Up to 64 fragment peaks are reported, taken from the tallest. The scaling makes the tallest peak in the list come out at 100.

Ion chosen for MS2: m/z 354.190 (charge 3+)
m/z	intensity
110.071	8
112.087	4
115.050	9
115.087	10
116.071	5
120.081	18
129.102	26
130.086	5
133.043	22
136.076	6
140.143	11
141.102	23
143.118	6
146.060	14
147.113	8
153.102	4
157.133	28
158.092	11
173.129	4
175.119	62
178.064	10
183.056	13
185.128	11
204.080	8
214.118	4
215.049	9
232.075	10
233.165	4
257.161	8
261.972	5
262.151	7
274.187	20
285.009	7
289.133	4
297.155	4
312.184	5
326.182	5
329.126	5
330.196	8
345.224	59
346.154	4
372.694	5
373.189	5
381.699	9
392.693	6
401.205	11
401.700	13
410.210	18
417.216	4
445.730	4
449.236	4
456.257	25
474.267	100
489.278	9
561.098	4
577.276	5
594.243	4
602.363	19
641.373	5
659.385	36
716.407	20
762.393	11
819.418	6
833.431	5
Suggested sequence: LAC(+57.02)K(+114.04)EAVR
Chance of being right: 99%
Matched intensity: 47%
Cleavages seen: 6 of 7
From protein: T-complex protein 1 subunit alpha (Tcp1, P11983)
Neutral mass: 1059.548 Da
Order taken from the database: L1-A2
Labelled peaks: 112.087 (imm. R-NH3), 133.043 (imm. C(cam)), 157.133 (a2), 158.092 (y1-NH3), 175.119 (y1), 185.128 (b2), 204.080 (int(AC(+57.02)-CO)), 232.075 (int(AC(+57.02))), 257.161 (y2-NH3), 274.187 (y2), 345.224 (y3), 456.257 (y4-H2O), 474.267 (y4), 716.407 (y5)

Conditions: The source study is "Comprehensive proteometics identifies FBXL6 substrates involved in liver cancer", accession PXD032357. Organism(s): Mus musculus. Recorded for this sample: material: liver tissue; health: tumour-adjacent tissue. The sample was digested using trypsin. Instrument = Orbitrap Fusion; fragmentation = HCD.